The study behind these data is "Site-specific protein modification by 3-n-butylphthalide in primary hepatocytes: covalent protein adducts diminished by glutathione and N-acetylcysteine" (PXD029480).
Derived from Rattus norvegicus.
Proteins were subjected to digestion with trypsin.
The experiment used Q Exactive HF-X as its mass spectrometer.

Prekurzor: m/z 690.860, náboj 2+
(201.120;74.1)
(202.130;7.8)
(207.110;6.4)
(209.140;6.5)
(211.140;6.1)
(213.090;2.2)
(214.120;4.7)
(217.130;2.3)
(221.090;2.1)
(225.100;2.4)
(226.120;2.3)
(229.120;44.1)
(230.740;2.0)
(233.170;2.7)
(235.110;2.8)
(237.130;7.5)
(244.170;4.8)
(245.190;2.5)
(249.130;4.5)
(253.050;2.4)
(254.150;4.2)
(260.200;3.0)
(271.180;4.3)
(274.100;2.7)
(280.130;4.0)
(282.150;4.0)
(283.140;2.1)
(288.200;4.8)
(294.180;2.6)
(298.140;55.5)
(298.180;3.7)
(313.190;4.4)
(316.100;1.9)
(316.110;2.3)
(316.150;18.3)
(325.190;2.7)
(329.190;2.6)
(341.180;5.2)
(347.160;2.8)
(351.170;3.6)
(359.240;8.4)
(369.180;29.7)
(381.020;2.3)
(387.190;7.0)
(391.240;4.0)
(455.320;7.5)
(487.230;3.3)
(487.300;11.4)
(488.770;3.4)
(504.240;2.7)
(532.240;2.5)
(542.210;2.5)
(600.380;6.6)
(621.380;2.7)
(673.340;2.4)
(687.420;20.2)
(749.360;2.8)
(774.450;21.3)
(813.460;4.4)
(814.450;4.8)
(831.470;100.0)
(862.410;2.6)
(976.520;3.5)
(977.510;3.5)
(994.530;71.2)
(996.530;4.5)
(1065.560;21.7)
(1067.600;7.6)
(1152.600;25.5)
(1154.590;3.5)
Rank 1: DLSAYGSSIQALR
Est. probability: 0.99
Modified residues: none
Chemical formula: C59H97N17O21
Theoretical neutral mass: 1379.7045 Da
Observed mass: 1379.705 Da
Specificity: one end was not made by the enzyme
Fragment annotation: y8 831.470 | a2 201.120 | y9 994.530 | b3-H2O 298.140 | b2 229.120 | b4-H2O 369.180 | y11 1152.600 | y10 1065.560 | y7 774.450 | y6 687.420 | b3 316.150 | y4 487.300 | y3 359.240 | b4 387.190 | y5 600.380 | y2 288.200 | y8-NH3 814.450 | y8-H2O 813.460 | y2-NH3 271.180 | y9-NH3 977.510 | y9-H2O 976.520 | y9-H2O++ 488.770 | int. AY 235.110 | b5-H2O 532.240 | int. YG 221.090